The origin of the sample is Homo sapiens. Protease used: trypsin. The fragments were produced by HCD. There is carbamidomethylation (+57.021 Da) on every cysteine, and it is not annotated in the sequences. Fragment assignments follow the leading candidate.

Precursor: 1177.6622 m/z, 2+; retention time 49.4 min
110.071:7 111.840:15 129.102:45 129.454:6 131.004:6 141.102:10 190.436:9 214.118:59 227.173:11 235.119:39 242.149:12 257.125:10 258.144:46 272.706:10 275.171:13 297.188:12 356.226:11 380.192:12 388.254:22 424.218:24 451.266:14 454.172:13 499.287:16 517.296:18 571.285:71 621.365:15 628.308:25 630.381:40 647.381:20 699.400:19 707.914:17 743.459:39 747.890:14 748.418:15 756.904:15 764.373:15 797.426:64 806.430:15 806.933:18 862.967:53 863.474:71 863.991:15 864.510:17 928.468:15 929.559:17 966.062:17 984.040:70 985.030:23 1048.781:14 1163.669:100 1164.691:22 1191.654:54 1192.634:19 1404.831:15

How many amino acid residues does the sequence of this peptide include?
Length: 22 residues.

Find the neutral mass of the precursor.
Computed: 2353.310 Da. Method: (m/z − 1.00728) × 2.

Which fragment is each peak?
275.171 [y2 +QK], 388.254 [y3 +I], 517.296 [y4 +E], 630.381 [y5 +L], 743.459 [y6 +L], 929.559 [y8 +SV], 1163.669 [y10 +PH], 1404.831 [y12 +KL], 966.062 [y18++], 424.218 [b4], 571.285 [b5 +F], 628.308 [b6 +G], 1191.654 [b12], 756.904 [b15++ +PHS], 806.430 [b16++ +V], 862.967 [b17++ +L], 984.040 [b19++ +LE], 129.102 [y1-H2O], 258.144 [y2-NH3], 499.287 [y4-H2O], 764.373 [b8-H2O], 747.890 [b15-H2O++], 797.426 [b16-H2O++], 214.118 [int VN], 227.173 [int LL], 235.119 [int PH], 242.149 [int IQ], 451.266 [int PGPAK], 647.381 [int PHSVLL], 110.071 [immonium H], 806.933 [b16++ isotope], 863.474 [b17++ isotope]

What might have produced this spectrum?
(-17.03)-QVVNFGPGPAKLPHSVLLEIQK
Reliability: 0.99
Next best: none

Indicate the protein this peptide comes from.
Phosphoserine aminotransferase (PSAT1, Q9Y617), residues 6 to 27.

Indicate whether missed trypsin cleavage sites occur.
The sequence shows 1: after K11.